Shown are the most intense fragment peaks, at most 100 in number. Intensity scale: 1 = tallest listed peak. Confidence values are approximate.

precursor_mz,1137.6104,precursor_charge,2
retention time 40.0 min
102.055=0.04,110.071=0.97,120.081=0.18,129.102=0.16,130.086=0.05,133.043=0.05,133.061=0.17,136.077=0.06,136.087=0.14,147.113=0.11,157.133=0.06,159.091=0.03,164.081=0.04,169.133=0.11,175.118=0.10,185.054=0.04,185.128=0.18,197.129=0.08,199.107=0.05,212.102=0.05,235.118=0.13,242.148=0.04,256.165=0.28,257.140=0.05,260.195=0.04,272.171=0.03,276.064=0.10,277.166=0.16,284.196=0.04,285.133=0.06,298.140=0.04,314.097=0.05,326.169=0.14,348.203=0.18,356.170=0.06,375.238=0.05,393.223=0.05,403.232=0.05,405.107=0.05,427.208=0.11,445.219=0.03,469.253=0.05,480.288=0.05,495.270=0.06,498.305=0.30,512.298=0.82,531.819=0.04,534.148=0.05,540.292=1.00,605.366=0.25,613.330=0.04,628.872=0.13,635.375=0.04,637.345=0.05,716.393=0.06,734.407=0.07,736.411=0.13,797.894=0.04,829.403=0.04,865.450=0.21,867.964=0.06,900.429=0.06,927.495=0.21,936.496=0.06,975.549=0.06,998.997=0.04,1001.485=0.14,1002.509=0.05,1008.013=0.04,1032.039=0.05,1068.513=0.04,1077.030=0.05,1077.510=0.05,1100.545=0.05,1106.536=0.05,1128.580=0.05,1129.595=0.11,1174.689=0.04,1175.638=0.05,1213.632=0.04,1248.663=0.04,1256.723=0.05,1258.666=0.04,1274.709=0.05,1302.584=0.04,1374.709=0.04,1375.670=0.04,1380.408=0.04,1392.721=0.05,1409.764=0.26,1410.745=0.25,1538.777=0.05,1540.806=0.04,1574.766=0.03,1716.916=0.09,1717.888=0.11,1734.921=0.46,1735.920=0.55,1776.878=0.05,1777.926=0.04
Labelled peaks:
* 147.11 = y1
* 260.20 = y2
* 498.31 = y4
* 613.33 = y5
* 829.40 = y7
* 900.43 = y8
* 1001.49 = y9
* 1100.55 = y10
* 1213.63 = y11
* 1409.76 = y13
* 1734.92 = y16
* 867.96 = y16++
* 936.50 = y17++
* 185.13 = b2
* 256.17 = b3
* 403.23 = b4
* 540.29 = b5
* 637.35 = b6
* 736.41 = b7
* 865.45 = b8
* 1008.01 = b19++
* 129.10 = y1-H2O
* 130.09 = y1-NH3
* 480.29 = y4-H2O
* 1392.72 = y13-NH3
* 1716.92 = y16-H2O
* 1717.89 = y16-NH3
* 927.50 = y17-H2O++
* 999.00 = b19-H2O++
* 157.13 = a2
* 375.24 = a4
* 512.30 = a5
* 169.13 = internal PV-CO
* 197.13 = internal PV
* 235.12 = internal HP
* 257.14 = internal FH-CO
* 285.13 = internal FH
* 326.17 = internal PVE
* 356.17 = internal AFH
* 469.25 = internal LAFH
* 635.38 = internal PVEPVL
* 102.06 = immonium E
* 110.07 = immonium H
* 120.08 = immonium F
* 1735.92 = y16 13C
Assignment: ALAFHPVEPVLVTASEDHTLK
Match confidence: almost certain
Modified residues: none
Matched intensity: 67%
Source protein: Striatin-3 (STRN3, Q13033)
Residues: 485-505
Species: Homo sapiens

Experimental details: The sample comes from Homo sapiens. The sample: run type: fraction series; strain: HCCLM3; material: cells; health: hepatocellular carcinoma; method: Q Exactive, data-dependent LC-MS/MS. The method of fragmentation was HCD.